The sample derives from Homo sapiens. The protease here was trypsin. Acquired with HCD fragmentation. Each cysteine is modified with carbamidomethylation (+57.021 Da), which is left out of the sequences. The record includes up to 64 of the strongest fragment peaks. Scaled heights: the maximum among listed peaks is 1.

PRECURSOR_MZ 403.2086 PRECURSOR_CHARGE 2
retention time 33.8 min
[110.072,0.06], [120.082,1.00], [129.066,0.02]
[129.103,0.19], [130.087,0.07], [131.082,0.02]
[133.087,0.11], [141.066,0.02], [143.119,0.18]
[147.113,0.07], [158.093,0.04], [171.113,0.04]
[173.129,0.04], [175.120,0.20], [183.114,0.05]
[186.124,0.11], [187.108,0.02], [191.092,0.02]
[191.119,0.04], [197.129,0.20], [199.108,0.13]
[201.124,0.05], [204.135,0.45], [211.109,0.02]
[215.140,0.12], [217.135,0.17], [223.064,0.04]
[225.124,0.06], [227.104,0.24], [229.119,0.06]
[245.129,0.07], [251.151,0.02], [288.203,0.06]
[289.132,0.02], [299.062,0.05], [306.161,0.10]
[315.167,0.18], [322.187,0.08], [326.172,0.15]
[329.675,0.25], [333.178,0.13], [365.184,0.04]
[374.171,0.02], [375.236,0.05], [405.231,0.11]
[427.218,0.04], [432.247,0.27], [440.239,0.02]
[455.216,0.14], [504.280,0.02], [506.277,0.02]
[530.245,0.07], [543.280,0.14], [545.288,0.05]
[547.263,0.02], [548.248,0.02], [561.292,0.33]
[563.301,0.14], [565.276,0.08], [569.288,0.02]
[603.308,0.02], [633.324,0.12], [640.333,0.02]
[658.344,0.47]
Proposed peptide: FPEVEGK (very high, 99%)
Elemental formula: C37H56N8O12
Calculated mass: 804.4018 Da
Mass error: +1.1 ppm
Backbone bonds with an ion: 6 of 6
Protein: Zinc finger protein 221 (ZNF221, Q9UK13)
Species: Homo sapiens
Annotation:
ion	m/z
imm. F	120.082
y6	658.344
y2	204.135
y5	561.292
y4	432.247
y6(2+)	329.675
internal-PE	227.104
y1-H2O	129.103
y3-H2O	315.167
a2	217.135
internal-PEV	326.172
y5-H2O	543.280
internal-PEVE	455.216
internal-PE-CO	199.108
y3	333.178
y2-H2O	186.124
y1-NH3	130.087
b2	245.129
y1	147.113
internal-EV	229.119
internal-EV-CO	201.124
b3	374.171
internal-EV-H2O	211.109
y2-NH3	187.108
y6-H2O	640.333